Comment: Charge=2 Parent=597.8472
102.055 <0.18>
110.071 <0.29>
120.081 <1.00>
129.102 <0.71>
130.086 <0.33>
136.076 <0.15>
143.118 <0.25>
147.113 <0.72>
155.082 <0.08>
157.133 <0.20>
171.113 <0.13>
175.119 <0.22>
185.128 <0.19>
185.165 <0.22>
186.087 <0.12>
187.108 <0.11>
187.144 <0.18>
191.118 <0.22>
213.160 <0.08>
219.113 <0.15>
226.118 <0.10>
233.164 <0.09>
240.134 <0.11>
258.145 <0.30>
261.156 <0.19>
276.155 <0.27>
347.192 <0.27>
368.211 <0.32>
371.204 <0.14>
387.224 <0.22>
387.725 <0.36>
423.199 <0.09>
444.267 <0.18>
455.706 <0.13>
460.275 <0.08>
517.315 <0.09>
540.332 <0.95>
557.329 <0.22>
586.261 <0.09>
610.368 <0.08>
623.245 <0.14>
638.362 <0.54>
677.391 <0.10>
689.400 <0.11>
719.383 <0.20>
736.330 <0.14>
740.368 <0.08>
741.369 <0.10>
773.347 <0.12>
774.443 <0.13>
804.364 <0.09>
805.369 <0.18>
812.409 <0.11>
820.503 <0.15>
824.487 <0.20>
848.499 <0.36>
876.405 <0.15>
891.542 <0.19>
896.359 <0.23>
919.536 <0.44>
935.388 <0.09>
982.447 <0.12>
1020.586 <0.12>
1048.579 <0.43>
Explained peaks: y1 +K at 147.113, y2 +E at 276.155, y3 +A at 347.192, y4 +L at 460.275, y5 +P at 557.329, y8 +PGL at 824.487, y10 2+ +VR at 540.332, b3 +DVR at 371.204, b6 +PGL at 638.362, b7 2+ +P at 368.211, b8 +L at 848.499, b9 +A at 919.536, b10 +E at 1048.579, y1-H2O at 129.102, y1-NH3 at 130.086, y2-H2O at 258.145, a2 at 187.108, a6 at 610.368, a8 at 820.503, a9 at 891.542, a10 at 1020.586, immonium E at 102.055
Match: DVRPGLPLAEK
Probability correct: 99%
Theoretical neutral mass: 1193.6768 Da
Precursor error: +2.5 ppm
Share of listed intensity explained: 50%
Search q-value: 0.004
Peptide ends: one end was not made by the enzyme
Residues whose order the peaks leave open: V2-R3, P4-L6

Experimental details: Digestion was done with trypsin. Peptides were fragmented with HCD and the spectra were recorded on Orbitrap Exploris 480.